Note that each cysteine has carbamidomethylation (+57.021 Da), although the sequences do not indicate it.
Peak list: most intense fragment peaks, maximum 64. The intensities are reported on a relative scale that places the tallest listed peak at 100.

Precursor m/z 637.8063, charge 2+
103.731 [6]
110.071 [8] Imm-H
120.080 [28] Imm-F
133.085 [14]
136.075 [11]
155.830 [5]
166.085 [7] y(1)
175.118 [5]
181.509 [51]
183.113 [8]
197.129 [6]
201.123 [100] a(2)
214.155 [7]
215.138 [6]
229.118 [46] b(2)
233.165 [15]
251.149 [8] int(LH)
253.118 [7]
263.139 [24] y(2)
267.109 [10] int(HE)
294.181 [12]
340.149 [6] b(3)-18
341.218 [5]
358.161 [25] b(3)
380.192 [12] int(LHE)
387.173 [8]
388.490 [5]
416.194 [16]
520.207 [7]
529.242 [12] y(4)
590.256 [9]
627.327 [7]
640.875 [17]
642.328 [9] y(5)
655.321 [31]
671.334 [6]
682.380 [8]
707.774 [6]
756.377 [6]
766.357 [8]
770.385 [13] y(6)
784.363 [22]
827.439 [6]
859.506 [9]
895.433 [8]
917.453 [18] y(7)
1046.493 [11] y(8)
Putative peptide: DLEFQLHEPF (very strong, 99%)
PTMs: none
Error: +0.1 ppm
Protein match: mRNA-decapping enzyme 1A (DCP1A, Q9NPI6)
Taxon: Homo sapiens
Specificity: one end was not made by the enzyme

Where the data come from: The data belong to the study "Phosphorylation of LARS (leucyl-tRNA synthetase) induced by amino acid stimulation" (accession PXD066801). Source species: Homo sapiens. The study asks which post-translational modifications leucyl-tRNA synthetase (LARS) acquires when cells are stimulated with amino acids, linked to its lysosomal, mTORC1-activating role. FLAG-tagged LARS expressed in HEK293T cells was affinity-purified after 24 h amino acid starvation or after 1 h amino acid restimulation, and the LARS gel band was analysed for phosphorylation. Recorded for this sample: strain: HEK293T; material: cells; genotype: overexpression of FLAG-tagged LARS; extract: anti-FLAG affinity purification, in-gel digest of LARS band. Digest: trypsin. The instrument in this experiment was Orbitrap Eclipse.